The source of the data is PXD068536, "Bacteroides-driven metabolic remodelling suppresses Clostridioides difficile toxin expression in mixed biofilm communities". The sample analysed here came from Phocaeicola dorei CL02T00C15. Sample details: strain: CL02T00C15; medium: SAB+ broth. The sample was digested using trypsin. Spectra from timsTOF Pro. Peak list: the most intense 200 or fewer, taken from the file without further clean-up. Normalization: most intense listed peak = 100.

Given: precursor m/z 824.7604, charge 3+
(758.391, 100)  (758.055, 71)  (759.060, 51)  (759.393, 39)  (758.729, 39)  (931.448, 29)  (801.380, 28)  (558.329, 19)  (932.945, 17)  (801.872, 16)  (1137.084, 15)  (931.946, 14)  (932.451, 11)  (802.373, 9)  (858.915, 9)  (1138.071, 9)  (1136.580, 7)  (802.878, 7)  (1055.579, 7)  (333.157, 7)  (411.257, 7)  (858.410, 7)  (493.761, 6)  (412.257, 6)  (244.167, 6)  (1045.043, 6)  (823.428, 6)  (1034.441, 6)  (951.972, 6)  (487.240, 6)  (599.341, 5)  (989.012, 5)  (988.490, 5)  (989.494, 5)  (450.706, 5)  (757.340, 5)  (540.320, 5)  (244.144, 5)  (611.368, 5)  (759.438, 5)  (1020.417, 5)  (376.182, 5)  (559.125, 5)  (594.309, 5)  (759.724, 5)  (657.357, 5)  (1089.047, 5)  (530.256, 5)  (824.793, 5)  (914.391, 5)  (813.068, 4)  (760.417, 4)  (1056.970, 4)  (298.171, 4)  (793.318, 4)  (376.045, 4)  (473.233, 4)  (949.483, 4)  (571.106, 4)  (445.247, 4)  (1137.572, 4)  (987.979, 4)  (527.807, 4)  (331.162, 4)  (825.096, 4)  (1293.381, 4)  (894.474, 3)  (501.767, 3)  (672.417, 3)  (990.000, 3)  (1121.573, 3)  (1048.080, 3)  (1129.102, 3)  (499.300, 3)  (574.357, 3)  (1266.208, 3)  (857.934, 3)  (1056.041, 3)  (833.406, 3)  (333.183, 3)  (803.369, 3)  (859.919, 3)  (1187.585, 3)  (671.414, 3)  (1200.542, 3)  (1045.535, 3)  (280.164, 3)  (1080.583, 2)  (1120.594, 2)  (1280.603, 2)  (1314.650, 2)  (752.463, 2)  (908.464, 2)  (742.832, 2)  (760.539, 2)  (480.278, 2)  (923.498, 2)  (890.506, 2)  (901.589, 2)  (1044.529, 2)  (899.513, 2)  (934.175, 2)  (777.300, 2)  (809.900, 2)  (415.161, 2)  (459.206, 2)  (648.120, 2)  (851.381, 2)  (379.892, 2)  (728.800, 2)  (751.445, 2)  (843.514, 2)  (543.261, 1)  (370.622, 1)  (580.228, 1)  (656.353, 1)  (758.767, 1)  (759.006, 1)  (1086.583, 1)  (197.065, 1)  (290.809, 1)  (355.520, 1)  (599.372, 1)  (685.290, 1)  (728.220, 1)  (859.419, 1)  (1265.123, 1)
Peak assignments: y_2+ 244.167; y_8+ 833.406; y_10++ 530.256; y_11+ 1187.585; y_11++ 594.309; y_15++ 801.380; y_16++ 857.934; y_17++ 931.448; y_18++ 987.979; y_19++ 1044.529; y_21++ 1136.580; y_21+++ 758.055; b_3+ 298.171; b_6+ 611.368; b_3-H2O+ 280.164; b_5-H2O+ 480.278; IPSI internal 411.257; PMEGK internal 543.261; PSILF internal 558.329; PSILFI internal 671.414; y_21+++ 13C 758.391; y_21+++ 13C2 758.729; y_21+++ 13C3 759.060; y_17++ 13C 931.946; y_17++ 13C2 932.451; y_17++ 13C3 932.945; y_21++ 13C 1137.084
ID: SIPSILFIPMEGKPEMAQGAMPK 0.99
Modified residues: none; Molecular formula: C111H182N26O31S3; Calculated mass: 2471.2626 Da; Error: -1.3 ppm; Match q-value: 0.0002; Protein match: Thioredoxin (trxA, A0A5M5ZW57); Neutral mass: 2471.259 Da; Stretches of unproven order: S1-I2, P9-G12, P14-E15, M16-M21, P22-K23